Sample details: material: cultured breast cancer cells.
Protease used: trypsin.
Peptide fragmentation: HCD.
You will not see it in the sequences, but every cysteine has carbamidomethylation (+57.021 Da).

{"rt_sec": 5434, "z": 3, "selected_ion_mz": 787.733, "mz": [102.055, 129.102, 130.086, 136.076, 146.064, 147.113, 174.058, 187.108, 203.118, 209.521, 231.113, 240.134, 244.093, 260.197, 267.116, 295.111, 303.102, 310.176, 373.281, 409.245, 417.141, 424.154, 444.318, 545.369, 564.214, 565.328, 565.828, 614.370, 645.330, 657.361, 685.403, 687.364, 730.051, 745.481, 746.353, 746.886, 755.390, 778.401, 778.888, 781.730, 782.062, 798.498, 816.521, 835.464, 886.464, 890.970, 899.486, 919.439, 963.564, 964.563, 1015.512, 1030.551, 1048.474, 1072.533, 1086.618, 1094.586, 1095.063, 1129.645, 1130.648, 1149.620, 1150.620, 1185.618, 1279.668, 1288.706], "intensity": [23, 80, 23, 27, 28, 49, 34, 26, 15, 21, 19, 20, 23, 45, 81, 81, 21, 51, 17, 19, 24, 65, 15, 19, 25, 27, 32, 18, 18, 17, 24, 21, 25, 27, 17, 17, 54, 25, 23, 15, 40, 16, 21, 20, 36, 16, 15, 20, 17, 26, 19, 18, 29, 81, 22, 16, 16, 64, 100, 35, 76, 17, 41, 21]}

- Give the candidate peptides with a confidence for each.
  1) (ac)-MENFQKVEKIGEGTYGVVYK, confident, 99%

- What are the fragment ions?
  Imm-E 102.055 | y1-H2O 129.102 | y1-NH3 130.086 | Imm-Y 136.076 | a1 146.064 | y1 147.113 | b1 174.058 | GEG internal 244.093 | b2 303.102 | y2 310.176 | y3 409.245 | b3 417.141 | b4 564.214 | y5 565.328 | b10++ 645.330 | y12++ 657.361 | y19+++ 730.051 | prec-H2O+++ 781.730 | prec-NH3+++ 782.062 | y15++ 835.464 | y8 886.464 | y16-NH3++ 890.970 | y16++ 899.486 | b7 919.439 | y9 1015.512 | b8 1048.474 | y10 1072.533 | y11 1185.618